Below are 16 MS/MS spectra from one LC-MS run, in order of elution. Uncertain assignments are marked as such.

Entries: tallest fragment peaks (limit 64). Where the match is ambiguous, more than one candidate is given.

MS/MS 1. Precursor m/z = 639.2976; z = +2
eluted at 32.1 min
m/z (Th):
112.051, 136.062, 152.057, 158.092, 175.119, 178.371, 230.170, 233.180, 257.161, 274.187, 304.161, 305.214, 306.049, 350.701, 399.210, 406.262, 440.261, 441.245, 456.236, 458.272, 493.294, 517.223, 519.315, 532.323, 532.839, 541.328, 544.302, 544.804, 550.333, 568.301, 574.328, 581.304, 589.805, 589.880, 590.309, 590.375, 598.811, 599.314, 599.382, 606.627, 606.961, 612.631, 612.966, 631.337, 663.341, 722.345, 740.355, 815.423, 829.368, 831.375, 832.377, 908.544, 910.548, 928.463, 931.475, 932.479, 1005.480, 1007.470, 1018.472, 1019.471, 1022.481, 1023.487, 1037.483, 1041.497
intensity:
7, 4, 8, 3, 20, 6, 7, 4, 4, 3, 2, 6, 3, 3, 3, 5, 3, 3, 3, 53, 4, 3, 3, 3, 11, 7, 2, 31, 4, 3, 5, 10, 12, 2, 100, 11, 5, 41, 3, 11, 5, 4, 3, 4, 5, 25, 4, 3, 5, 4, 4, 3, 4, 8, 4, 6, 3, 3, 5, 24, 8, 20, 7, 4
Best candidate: (+304.21)-TSC(+57.02)S(+79.97)PSVR
How sure: 98%
Other possibilities: none in contention
Share of listed intensity explained: 39%
Bonds covered: 5 of 7
Residues whose order the peaks leave open: C3-S4, P5-S6
Explained peaks:
ion	m/z
y1	175.119
y2	274.187
y4	458.272
b1	406.262
b2	493.294
y1-17	158.092
y2-17	257.161
y4-18	440.261
y4-17	441.245
b4-98	722.345
prec-98^2	590.309
whole tag	305.214

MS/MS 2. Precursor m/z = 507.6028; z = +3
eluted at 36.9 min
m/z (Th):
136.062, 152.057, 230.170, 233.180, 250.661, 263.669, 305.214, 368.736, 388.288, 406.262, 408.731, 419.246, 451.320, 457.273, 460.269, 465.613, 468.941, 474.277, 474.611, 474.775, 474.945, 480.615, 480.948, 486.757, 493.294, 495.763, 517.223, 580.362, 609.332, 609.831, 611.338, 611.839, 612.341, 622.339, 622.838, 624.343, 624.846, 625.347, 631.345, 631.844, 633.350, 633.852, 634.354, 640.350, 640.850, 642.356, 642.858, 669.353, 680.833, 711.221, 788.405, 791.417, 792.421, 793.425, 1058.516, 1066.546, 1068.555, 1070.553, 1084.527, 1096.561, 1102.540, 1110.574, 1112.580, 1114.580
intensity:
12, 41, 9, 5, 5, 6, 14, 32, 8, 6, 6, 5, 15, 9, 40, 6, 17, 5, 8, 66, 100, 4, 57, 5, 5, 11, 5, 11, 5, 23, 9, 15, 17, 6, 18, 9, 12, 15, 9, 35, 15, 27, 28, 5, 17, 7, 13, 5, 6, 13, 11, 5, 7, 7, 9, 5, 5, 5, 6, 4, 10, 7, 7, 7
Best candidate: (+304.21)-TS(+79.97)PDREK(+304.21)
How sure: 99%
Other possibilities: none in contention
Share of listed intensity explained: 27%
Bonds covered: 5 of 6
Residues whose order the peaks leave open: P3-D4
Explained peaks:
ion	m/z
y1	451.320
y2	580.362
y3^2	368.736
y5^2	474.775
b1	406.262
b6-98^2	486.757
prec-98^3	474.945
whole tag	305.214

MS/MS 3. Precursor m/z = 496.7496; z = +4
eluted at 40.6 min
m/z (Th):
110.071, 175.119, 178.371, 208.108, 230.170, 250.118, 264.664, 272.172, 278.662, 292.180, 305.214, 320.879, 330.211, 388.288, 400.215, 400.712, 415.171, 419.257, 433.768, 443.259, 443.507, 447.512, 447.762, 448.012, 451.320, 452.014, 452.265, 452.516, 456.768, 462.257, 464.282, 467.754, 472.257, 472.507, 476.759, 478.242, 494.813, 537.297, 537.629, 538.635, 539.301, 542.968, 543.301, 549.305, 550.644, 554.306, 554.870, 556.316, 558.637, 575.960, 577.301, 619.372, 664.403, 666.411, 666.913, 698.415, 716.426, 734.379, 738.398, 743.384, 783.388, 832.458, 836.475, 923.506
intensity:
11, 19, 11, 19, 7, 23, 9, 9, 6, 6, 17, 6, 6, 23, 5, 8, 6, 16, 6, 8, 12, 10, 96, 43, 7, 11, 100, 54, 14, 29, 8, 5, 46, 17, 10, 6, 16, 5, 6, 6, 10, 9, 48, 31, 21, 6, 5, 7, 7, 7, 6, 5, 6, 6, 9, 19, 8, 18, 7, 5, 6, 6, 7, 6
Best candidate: (+304.21)-NHK(+304.21)PS(+79.97)RS(+79.97)FSR
How sure: 45%
Other possibilities: (+304.21)-NHK(+304.21)PS(+79.97)RSFS(+79.97)R - 40%
The fragments leave the site open.
Explained peaks, assuming the first:
ion	m/z
y1	175.119
b1	419.257
b2	556.316
b2^2	278.662
b3^2	494.813
b3^3	330.211
y4-98	478.242
y9-98^2	734.379
prec-98^4	472.257
H immonium	110.071
whole tag	305.214
prec-98^4 M+1	472.507

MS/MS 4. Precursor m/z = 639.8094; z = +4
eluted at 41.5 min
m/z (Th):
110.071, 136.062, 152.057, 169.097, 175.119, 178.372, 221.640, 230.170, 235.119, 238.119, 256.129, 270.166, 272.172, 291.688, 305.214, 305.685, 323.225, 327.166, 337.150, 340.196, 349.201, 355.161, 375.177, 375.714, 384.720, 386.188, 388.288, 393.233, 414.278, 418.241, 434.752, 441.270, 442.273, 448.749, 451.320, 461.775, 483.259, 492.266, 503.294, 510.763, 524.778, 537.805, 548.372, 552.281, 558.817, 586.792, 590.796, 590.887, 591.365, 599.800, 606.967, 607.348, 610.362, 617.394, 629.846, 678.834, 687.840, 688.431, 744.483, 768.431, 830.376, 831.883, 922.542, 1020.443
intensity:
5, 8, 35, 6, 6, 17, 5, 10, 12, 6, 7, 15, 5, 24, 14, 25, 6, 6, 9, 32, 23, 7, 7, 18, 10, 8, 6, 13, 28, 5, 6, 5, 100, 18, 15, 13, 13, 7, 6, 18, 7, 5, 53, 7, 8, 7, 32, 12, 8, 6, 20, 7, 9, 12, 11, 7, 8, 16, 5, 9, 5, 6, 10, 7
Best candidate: (+304.21)-HPASAQSTPSST(+79.97)PHAS(+79.97)PK(+304.21)
How sure: 85%
Other possibilities: (+304.21)-HPASAQSTPS(+79.97)STPHAS(+79.97)PK(+304.21) - 5%; (+304.21)-HPASAQSTPSS(+79.97)TPHAS(+79.97)PK(+304.21) - 5%
The fragments leave the site open.
Share of listed intensity explained: 61%
Bonds covered: 10 of 17
Residues whose order the peaks leave open: T8-T12, P13-S16
Explained peaks, assuming the first:
ion	m/z
y1	451.320
y2	548.372
y6^2	510.763
b1	442.273
b1^2	221.640
b2^2	270.166
b3	610.362
b3^2	305.685
b4^2	349.201
b5	768.431
b5^2	384.720
b6^2	448.749
b7^2	492.266
y3-98	617.394
y4-98	688.431
y6-98	922.542
y6-98^2	461.775
y7-98^2	552.281
y10-98^2	687.840
b4-18^2	340.196
b5-18^2	375.714
b7-18^2	483.259
a1	414.278
int PA	169.097
int PH	235.119
int PAS-18	238.119
int PAS	256.129
int PASA	327.166
H immonium	110.071
whole tag	305.214

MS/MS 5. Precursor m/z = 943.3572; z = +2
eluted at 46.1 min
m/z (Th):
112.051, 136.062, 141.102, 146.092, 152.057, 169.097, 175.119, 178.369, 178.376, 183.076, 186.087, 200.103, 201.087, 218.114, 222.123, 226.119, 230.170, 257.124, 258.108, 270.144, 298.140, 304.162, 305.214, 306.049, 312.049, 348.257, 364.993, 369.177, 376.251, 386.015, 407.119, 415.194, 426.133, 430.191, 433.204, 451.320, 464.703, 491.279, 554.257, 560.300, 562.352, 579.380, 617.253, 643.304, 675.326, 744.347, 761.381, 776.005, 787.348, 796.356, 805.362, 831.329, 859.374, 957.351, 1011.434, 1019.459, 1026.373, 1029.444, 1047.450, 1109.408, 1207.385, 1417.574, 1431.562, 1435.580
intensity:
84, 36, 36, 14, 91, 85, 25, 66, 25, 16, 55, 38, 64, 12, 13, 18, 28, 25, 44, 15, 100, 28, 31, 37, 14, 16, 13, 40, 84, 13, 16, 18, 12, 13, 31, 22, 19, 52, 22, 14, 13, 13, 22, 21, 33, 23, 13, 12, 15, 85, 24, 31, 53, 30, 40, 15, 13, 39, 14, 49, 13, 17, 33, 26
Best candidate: (+304.21)-ADS(+79.97)DS(+79.97)DSTPAEAGQA
How sure: 40%
Other possibilities: (+304.21)-ADS(+79.97)DSDST(+79.97)PAEAGQA - 35%; (+304.21)-ADS(+79.97)DSDS(+79.97)TPAEAGQA - 20%
The fragments leave the site open.
Explained peaks, assuming the first:
ion	m/z
y2	218.114
y7	643.304
y8	744.347
b1	376.251
b2	491.279
y2-18	200.103
y2-17	201.087
y3-18	257.124
y3-17	258.108
b3-98	560.300
b4-98	675.326
b6-98	957.351
a1	348.257
whole tag	305.214

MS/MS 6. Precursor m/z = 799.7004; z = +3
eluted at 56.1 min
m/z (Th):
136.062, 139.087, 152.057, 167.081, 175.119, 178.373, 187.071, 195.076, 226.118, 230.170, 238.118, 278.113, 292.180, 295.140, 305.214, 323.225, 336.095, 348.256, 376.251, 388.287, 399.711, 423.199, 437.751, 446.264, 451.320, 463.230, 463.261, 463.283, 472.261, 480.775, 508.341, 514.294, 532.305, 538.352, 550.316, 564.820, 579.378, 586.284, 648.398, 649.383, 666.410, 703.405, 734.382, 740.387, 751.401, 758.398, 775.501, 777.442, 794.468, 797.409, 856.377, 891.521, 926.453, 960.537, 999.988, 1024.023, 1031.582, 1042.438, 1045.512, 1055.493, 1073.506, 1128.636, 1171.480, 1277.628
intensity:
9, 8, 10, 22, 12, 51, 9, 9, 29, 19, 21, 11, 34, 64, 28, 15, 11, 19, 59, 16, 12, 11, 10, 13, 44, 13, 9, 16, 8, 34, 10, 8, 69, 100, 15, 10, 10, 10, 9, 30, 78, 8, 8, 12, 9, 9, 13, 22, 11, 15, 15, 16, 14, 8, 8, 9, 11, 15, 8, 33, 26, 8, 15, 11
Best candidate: (+304.21)-ASS(+79.97)PEGEEPAS(+79.97)PQQSK(+304.21)
How sure: 99%
Other possibilities: none in contention
Share of listed intensity explained: 56%
Bonds covered: 10 of 15
Residues whose order the peaks leave open: S3-E5, G6-E7, P9-S11
Explained peaks:
ion	m/z
y1	451.320
y2	538.352
y3	666.410
y4	794.468
y5	891.521
y5^2	446.264
b1	376.251
b2	463.283
b5	856.377
b7	1042.438
b8	1171.480
y3-18	648.398
y3-17	649.383
y4-17	777.442
y5-17^2	437.751
y6-98	960.537
y6-98^2	480.775
y7-98	1031.582
y8-98	1128.636
y8-98^2	564.820
b3-98	532.305
b5-98	758.398
b8-98	1073.506
a1	348.256
int EG	187.071
int PQ	226.118
int PAS(+79.97)	336.095
whole tag	305.214

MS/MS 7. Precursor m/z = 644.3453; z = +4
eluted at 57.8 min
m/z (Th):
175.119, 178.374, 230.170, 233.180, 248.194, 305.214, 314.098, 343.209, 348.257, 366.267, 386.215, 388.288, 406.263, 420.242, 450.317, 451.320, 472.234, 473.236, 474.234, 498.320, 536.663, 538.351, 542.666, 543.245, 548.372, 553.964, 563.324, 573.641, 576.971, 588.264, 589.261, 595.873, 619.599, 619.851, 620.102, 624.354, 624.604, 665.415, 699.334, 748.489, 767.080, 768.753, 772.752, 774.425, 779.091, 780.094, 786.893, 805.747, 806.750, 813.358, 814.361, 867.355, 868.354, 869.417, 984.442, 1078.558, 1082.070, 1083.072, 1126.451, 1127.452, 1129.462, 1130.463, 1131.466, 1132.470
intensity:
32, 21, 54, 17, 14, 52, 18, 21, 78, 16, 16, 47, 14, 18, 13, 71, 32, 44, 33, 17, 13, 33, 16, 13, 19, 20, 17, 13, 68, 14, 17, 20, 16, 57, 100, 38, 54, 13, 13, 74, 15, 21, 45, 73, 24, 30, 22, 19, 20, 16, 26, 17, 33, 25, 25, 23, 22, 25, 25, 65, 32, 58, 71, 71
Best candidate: (+304.21)-TSSSSDDSK(+304.21)RS(+79.97)PLSK(+304.21)
How sure: 85%
Other possibilities: (+304.21)-TSSSSDDS(+79.97)K(+304.21)RSPLSK(+304.21) - 10%
The fragments leave the site open.
Share of listed intensity explained: 23%
Bonds covered: 7 of 14
Residues whose order the peaks leave open: S2-D6, S8-R10, P12-L13
Explained peaks, assuming the first:
ion	m/z
y1	451.320
y2	538.351
y4	748.489
b1	406.263
b6	869.417
b7	984.442
b10^3	553.964
prec-98^4	619.851
whole tag	305.214
prec-98^4 M+1	620.102

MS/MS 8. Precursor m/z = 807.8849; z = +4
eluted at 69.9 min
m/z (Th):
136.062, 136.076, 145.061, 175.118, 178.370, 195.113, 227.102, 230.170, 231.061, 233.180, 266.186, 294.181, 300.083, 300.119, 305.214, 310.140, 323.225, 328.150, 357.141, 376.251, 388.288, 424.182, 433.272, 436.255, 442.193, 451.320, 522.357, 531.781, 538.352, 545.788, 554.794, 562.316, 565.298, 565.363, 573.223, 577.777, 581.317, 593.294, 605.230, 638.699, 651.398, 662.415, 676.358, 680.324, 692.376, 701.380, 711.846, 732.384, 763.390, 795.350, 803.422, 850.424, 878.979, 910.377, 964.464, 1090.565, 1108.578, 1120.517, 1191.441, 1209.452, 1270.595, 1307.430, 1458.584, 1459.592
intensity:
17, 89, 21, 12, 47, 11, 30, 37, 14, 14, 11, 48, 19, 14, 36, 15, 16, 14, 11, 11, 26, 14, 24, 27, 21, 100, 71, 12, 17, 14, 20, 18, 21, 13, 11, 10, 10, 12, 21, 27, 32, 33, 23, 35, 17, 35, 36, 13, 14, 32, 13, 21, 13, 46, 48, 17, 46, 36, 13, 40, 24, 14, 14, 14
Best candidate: (+304.21)-QENSSNSS(+79.97)PAPETNPPVPSDGTEAK(+304.21)
How sure: 70%
Other possibilities: (+304.21)-QENSSNS(+79.97)SPAPETNPPVPSDGTEAK(+304.21) - 25%
The fragments leave the site open.
Explained peaks, assuming the first:
ion	m/z
y1	451.320
y2	522.357
y3	651.398
y8	1108.578
y8^2	554.794
y11^2	701.380
b1	433.272
b2	562.316
b3	676.358
b4	763.390
b5	850.424
b6	964.464
y8-18	1090.565
y8-18^2	545.788
y11-18^2	692.376
b8-98	1120.517
int PPV	294.181
int PSD	300.119
int PET-18	310.140
int PET	328.150
int PSDG	357.141
int PETN	442.193
int PPVPSD	593.294
whole tag	305.214

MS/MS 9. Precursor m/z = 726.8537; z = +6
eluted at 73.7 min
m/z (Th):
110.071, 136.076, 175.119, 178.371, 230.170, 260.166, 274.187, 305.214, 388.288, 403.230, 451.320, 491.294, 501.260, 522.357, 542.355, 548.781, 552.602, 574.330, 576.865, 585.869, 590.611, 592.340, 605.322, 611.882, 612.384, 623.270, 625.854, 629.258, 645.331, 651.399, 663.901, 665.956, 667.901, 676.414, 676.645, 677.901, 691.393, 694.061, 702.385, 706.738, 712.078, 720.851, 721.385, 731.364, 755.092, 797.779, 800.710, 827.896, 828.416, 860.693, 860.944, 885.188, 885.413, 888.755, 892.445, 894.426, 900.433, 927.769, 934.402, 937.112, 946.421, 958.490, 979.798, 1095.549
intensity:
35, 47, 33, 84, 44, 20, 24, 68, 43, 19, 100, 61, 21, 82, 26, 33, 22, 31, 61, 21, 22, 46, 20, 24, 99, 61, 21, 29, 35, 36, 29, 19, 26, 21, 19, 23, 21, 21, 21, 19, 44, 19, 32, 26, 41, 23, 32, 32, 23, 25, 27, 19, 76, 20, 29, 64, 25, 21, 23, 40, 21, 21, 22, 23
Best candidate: (+304.21)-WTEGGGHS(+79.97)REGVDDQESLRPSNQQAS(+79.97)K(+304.21)EAK(+304.21)
How sure: 55%
Other possibilities: (+304.21)-WTEGGGHS(+79.97)REGVDDQES(+79.97)LRPSNQQASK(+304.21)EAK(+304.21) - 25%; (+304.21)-WTEGGGHS(+79.97)REGVDDQESLRPS(+79.97)NQQASK(+304.21)EAK(+304.21) - 15%
The fragments leave the site open.
Explained peaks, assuming the first:
ion	m/z
y1	451.320
y2	522.357
y3	651.399
y4^2	542.355
y5^2	625.854
b1	491.294
b2	592.340
b3	721.385
b6	892.445
b14^2	934.402
b14^3	623.270
b15^3	665.956
y5-98^2	576.865
y6-98^2	612.384
y7-98^2	676.414
b2-18	574.330
b11-98^2	720.851
b13-98^2	827.896
b14-98^2	885.413
H immonium	110.071
whole tag	305.214

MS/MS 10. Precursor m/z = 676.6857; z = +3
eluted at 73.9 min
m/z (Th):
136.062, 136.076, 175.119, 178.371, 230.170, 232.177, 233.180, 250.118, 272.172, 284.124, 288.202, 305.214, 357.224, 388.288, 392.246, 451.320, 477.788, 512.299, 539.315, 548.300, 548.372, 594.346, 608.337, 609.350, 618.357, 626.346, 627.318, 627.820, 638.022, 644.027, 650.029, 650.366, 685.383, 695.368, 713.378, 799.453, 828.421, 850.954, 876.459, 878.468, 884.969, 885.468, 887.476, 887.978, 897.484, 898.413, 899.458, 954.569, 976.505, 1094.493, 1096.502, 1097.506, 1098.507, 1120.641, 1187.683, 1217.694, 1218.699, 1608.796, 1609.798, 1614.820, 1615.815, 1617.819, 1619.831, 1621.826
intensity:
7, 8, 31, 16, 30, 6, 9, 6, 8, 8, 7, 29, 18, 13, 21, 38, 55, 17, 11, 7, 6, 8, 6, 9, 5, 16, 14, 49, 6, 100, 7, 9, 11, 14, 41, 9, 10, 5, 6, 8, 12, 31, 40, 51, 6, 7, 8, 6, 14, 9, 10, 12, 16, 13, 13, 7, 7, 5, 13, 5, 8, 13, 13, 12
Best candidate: (+304.21)-SFSSPPS(+79.97)PSYK(+304.21)R
How sure: 99%
Other possibilities: none in contention
Share of listed intensity explained: 41%
Bonds covered: 6 of 11
Residues whose order the peaks leave open: P5-S7, P8-K11
Explained peaks:
ion	m/z
y1	175.119
y5	954.569
y5^2	477.788
b1	392.246
b2	539.315
b3	626.346
b4	713.378
y6-98^2	512.299
y7-98	1120.641
y8-98	1217.694
y8-98^2	609.350
b3-18	608.337
b4-18	695.368
b7-98	976.505
a4	685.383
prec-98^3	644.027
Y immonium	136.076
whole tag	305.214
y8-98 M+1	1218.699

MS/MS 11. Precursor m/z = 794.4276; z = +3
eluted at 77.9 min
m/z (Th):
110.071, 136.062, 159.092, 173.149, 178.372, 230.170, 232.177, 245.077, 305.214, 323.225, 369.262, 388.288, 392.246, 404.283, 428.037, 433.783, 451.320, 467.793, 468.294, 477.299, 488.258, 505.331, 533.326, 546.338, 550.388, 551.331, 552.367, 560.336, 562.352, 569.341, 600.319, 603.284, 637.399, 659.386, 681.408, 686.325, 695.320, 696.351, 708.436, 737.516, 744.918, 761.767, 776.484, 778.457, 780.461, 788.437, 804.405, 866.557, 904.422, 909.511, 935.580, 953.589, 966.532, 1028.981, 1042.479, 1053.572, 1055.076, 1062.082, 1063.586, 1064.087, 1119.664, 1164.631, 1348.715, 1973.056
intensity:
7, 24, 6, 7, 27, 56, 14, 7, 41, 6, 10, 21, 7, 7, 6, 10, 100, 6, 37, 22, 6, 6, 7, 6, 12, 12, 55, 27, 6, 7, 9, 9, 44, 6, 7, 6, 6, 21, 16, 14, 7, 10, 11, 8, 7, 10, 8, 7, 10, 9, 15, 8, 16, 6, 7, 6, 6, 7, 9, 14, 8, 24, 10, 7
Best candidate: (+304.21)-K(+304.21)ESPS(+79.97)PTGNSAWK(+304.21)
How sure: 65%
Other possibilities: (+304.21)-K(+304.21)ES(+79.97)PSPTGNSAWK(+304.21) - 35%
The fragments leave the site open.
Explained peaks, assuming the first:
ion	m/z
y1	451.320
y2	637.399
y3	708.436
y5	909.511
y6	966.532
y8	1164.631
b1	737.516
b1^2	369.262
b2	866.557
b2^2	433.783
b3	953.589
b3^2	477.299
b3-18	935.580
b3-18^2	468.294
b5-98	1119.664
b5-98^2	560.336
b5-18^2	600.319
b7-98^2	659.386
b9-98^2	744.918
prec-98^3	761.767
W immonium	159.092
whole tag	305.214

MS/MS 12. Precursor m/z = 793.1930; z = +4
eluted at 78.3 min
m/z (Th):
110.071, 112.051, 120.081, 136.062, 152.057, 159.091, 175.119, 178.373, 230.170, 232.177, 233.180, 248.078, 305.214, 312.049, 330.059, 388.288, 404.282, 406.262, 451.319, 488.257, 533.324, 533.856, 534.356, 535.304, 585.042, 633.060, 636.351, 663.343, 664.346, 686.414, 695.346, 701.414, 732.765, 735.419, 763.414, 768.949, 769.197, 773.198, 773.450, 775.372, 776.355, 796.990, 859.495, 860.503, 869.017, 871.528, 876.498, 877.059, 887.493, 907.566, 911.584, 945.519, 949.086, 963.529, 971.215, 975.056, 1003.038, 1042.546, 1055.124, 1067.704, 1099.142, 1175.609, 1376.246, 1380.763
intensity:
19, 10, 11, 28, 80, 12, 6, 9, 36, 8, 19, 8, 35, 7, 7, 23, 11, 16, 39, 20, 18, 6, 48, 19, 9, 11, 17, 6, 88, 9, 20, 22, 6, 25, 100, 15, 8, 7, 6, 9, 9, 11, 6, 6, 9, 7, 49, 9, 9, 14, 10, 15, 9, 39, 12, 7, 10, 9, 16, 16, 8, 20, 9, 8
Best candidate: (+304.21)-TEEVLSPDGSPSK(+304.21)S(+79.97)PSK(+304.21)K(+304.21)
How sure: 80%
Other possibilities: (+304.21)-TEEVLSPDGSPS(+79.97)K(+304.21)SPSK(+304.21)K(+304.21) - 10%; (+304.21)-TEEVLSPDGS(+79.97)PSK(+304.21)SPSK(+304.21)K(+304.21) - 5%
The fragments leave the site open.
Explained peaks, assuming the first:
ion	m/z
y1	451.319
y4	1067.704
y4^2	534.356
b1	406.262
b2	535.304
b3	664.346
b4	763.414
b5	876.498
b6	963.529
b8	1175.609
y7-17^2	869.017
y8-98^2	877.059
y10-98^2	949.086
y12-98^2	1055.124
b6-18	945.519
b14-98^2	1003.038
a3	636.351
a4	735.419
whole tag	305.214

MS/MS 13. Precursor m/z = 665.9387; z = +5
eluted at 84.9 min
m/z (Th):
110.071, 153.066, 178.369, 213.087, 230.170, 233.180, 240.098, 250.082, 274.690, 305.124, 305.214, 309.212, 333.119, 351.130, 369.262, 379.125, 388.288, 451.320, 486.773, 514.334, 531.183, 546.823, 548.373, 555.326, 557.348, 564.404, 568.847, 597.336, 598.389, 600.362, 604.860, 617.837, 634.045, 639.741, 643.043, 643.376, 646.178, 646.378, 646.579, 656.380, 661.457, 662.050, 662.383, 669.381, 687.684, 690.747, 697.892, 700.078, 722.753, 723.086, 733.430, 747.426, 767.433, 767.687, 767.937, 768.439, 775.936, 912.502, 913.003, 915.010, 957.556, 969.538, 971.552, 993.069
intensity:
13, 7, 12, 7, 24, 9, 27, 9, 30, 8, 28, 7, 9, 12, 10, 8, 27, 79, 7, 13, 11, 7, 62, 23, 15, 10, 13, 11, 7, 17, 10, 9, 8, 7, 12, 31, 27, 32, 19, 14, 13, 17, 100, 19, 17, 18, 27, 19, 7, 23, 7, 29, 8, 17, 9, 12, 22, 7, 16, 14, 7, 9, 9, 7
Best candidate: (+304.21)-QK(+304.21)EDVEGVGTSDGEGAAGLS(+79.97)SDPK(+304.21)
How sure: 30%
Other possibilities: (+304.21)-QK(+304.21)EDVEGVGTSDGEGAAGLSS(+79.97)DPK(+304.21) - 25%; (+304.21)-QK(+304.21)EDVEGVGTS(+79.97)DGEGAAGLSSDPK(+304.21) - 25%; (+304.21)-QK(+304.21)EDVEGVGT(+79.97)SDGEGAAGLSSDPK(+304.21) - 10%
The fragments leave the site open.
Explained peaks, assuming the first:
ion	m/z
y1	451.320
y2	548.373
y2^2	274.690
b4^2	555.326
b5^2	604.860
b6^2	669.381
b7^2	697.892
b8^2	747.426
b9^2	775.936
y3-17	646.378
whole tag	305.214

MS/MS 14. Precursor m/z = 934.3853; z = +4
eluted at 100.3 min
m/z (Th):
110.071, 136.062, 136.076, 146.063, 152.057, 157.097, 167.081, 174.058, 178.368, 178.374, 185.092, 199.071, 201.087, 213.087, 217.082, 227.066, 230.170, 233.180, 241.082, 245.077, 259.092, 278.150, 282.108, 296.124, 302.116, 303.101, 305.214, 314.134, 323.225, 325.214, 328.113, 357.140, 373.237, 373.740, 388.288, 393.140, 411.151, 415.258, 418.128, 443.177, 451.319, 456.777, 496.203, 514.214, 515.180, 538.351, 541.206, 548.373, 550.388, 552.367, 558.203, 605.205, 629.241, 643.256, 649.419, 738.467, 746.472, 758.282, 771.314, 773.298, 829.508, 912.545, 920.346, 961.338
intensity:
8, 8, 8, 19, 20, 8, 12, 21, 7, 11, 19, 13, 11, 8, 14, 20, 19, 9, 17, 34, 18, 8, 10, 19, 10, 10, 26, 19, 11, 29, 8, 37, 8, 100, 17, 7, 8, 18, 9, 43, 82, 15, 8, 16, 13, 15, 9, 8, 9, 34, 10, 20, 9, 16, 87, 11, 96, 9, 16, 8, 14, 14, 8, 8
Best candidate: (+42.01)-MEDPSEEAEQPSGDPGM(+15.99)GMDSVEAGDTT(+79.97)PPTK(+304.21)
How sure: 85%
Other possibilities: none in contention
Share of listed intensity explained: 74%
Bonds covered: 8 of 31
Residues whose order the peaks leave open: S5-T28
Explained peaks:
ion	m/z
y1	451.319
y2	552.367
y3	649.419
y3^2	325.214
y4	746.472
y4^2	373.740
b1	174.058
b2	303.101
b3	418.128
b4	515.180
y5-98	829.508
y5-98^2	415.258
a1	146.063
int PS-28	157.097
int PS-18	167.081
int PS	185.092
int SE-18	199.071
int EA	201.087
int DP	213.087
int SE	217.082
int ED-18	227.066
int EE-18	241.082
int ED	245.077
int EE	259.092
int PSE-18	296.124
int PGM(+15.99)	302.116
int PSE	314.134
int PSGD	357.140
int PSEE	443.177
int PSEEA	514.214
int PGM(+15.99)GMD	605.205
int PSEEAE	643.256
whole tag	305.214

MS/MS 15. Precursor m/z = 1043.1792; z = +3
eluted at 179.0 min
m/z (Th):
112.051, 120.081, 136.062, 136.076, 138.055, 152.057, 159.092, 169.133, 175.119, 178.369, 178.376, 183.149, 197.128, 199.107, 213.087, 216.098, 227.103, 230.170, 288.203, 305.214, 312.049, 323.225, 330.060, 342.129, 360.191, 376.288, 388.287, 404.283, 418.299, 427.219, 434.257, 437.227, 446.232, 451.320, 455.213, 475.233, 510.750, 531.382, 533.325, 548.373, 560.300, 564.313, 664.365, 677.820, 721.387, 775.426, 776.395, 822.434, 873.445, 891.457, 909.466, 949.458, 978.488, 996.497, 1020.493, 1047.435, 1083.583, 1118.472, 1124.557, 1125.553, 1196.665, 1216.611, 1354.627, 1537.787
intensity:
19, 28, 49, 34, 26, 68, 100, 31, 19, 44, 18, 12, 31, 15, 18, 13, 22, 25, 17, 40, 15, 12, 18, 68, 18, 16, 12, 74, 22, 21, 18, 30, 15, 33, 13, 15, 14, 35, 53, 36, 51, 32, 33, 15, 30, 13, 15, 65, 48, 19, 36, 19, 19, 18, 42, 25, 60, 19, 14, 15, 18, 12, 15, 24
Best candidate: (+304.21)-EGS(+79.97)PYEAPVYIPEDIPIPPDFELR
How sure: 99%
Other possibilities: none in contention
Share of listed intensity explained: 36%
Bonds covered: 11 of 23
Residues whose order the peaks leave open: G2-E6, P8-I11, P12-D14, P16-I17, P19-D20, F21-E22
Explained peaks:
ion	m/z
y1	175.119
y2	288.203
y4	564.313
y6	776.395
y7	873.445
y7^2	437.227
y9	1083.583
y10	1196.665
y13	1537.787
b1	434.257
b6	1047.435
b7	1118.472
b3-98	560.300
b6-98	949.458
b7-98	1020.493
b9-98	1216.611
int PED	342.129
int PVY	360.191
int IPED	455.213
F immonium	120.081
Y immonium	136.076
whole tag	305.214

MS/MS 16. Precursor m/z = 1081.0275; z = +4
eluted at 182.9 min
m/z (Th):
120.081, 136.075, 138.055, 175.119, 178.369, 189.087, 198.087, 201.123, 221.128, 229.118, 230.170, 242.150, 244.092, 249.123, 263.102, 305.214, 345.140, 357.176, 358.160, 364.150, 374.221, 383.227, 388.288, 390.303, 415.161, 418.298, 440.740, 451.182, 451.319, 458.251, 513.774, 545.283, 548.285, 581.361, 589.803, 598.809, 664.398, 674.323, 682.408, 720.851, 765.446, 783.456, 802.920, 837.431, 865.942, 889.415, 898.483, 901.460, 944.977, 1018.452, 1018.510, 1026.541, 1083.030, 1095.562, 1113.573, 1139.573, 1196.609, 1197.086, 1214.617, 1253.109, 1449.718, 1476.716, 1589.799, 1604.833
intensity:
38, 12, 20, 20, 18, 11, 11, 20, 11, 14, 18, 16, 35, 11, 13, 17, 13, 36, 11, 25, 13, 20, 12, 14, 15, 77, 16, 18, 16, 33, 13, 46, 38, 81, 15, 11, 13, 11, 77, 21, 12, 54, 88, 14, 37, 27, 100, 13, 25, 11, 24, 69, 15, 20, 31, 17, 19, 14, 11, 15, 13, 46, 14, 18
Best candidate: (+304.21)-LYTTDQSTFDILQDLEFSAGS(+79.97)PGK(+304.21)ETNESPWR
How sure: 99%
Other possibilities: none in contention
Share of listed intensity explained: 83%
Bonds covered: 17 of 31
Residues whose order the peaks leave open: F9-D10, L12-S21, P22-K24, T26-N27, P30-W31
Explained peaks:
ion	m/z
y1	175.119
y3	458.251
y4	545.283
y5	674.323
y7	889.415
y8	1018.452
y11	1604.833
y11^2	802.920
b1	418.298
b2	581.361
b3	682.408
b4	783.456
b5	898.483
b6	1026.541
b7	1113.573
b8	1214.617
b10	1476.716
b11	1589.799
y12-98^2	837.431
y13-98^2	865.942
y14-98^2	901.460
y15-98^2	944.977
y16-98^2	1018.510
y17-98^2	1083.030
y18-98^2	1139.573
y19-98^2	1197.086
b3-18	664.398
b4-18	765.446
b7-18	1095.562
b8-18	1196.609
a1	390.303
int ST	189.087
int DI-28	201.123
int TF-28	221.128
int DI	229.118
int LQ	242.150
int DQ	244.092
int TF	249.123
int FD	263.102
int TDQ	345.140
int LQD	357.176
int DLE	358.160
int TFD	364.150
int STFD	451.182
F immonium	120.081
Y immonium	136.075
whole tag	305.214

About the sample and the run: The sample was prepared from Mus musculus. Digested with trypsin. The fragmentation method was HCD, and the measurements were made on Orbitrap Fusion Lumos.